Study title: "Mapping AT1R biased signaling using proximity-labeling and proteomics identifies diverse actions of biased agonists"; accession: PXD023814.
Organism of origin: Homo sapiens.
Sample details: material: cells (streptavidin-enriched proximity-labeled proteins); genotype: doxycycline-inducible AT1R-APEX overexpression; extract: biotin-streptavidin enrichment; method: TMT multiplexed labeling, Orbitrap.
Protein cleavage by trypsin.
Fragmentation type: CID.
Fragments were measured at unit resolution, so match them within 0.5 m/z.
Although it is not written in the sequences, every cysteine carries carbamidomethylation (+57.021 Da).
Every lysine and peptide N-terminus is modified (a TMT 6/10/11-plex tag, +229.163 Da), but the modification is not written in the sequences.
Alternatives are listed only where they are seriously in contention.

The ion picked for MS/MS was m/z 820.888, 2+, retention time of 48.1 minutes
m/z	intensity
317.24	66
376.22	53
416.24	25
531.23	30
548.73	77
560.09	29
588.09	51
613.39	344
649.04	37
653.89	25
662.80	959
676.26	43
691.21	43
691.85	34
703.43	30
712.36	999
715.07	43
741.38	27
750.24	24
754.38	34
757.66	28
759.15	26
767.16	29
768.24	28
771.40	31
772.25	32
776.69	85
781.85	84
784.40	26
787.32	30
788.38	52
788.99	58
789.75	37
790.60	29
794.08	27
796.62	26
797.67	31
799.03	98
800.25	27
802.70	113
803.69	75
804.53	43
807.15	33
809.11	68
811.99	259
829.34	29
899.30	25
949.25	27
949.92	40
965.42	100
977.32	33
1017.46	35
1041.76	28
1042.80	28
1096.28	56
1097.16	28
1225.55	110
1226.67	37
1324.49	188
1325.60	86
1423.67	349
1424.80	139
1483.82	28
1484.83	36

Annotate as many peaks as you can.
y3 +VQA	317.24
y6 +MEV	676.26
b3 +ADD	531.23
b7	965.42
b10 +MEV	1324.49
b11 +V	1423.67
b6-H2O	784.40
y11 or b9	1225.55
parent-H2O^2	811.99
b10+i	1325.60
b11+i	1424.80

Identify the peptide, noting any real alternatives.
ADDPSSYMEVVQA, 99%

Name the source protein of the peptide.
Clathrin heavy chain 1 (CLTC, Q00610), residues 1131 to 1143.

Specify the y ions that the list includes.
y3 and y6.

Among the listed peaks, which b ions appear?
b3, b7, b10 and b11.

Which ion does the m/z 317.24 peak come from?
What appears at m/z 317.24 is y3, namely the last 3 residues (VQA), charge 1+.